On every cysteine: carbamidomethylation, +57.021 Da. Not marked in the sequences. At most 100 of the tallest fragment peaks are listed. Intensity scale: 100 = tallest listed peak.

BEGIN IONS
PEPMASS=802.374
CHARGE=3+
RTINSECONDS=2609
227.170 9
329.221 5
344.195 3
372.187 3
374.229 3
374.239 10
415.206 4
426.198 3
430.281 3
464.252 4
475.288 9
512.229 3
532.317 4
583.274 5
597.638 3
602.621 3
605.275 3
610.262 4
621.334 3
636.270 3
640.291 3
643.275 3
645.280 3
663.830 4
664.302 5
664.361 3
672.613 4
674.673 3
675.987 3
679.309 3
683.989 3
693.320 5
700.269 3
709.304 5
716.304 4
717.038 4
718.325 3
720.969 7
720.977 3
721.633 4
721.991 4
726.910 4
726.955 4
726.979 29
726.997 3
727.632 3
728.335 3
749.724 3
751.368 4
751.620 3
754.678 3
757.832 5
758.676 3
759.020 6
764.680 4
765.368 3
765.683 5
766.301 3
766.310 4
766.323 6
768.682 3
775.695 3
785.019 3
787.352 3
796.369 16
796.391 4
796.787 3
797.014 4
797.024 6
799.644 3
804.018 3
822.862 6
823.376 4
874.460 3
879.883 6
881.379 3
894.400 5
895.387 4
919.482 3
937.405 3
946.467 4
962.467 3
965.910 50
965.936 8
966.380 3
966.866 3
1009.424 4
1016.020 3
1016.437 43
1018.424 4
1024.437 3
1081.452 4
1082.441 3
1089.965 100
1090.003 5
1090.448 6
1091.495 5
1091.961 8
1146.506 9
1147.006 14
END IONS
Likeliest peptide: ILFTGDNLNAEHADNSGCMLGR [0.99]
Chemical formula: C99H157N31O35S2 | Bonds covered: 12 of 21 | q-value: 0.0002 | Species: Candidatus Lokiarchaeum | Neutral mass: 2404.100 Da
Peaks accounted for:
m/z 374.24: b3
m/z 475.29: b4
m/z 532.32: b5
m/z 693.32: y6
m/z 709.30: y13++
m/z 726.98: y20+++
m/z 764.68: y21+++
m/z 766.32: y14++
m/z 796.37: precursor-H2O+++
m/z 822.86: y15++
m/z 874.46: b8
m/z 879.88: y16++
m/z 894.40: y8
m/z 937.41: y17++
m/z 965.91: y18++
m/z 1009.42: y9
m/z 1016.44: y19++
m/z 1081.45: y20-NH3++
m/z 1089.97: y20++
m/z 1146.51: y21++
m/z 1147.01: y21++ iso1

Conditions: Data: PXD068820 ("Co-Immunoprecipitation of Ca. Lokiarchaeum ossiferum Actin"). Origin (species): Candidatus Lokiarchaeum ossiferum. Sample details: material: formaldehyde-crosslinked cell lysate; treatment: IgG beads (control); extract: immunoprecipitation, on-bead digest. Proteolysis: trypsin. Instrument = timsTOF HT.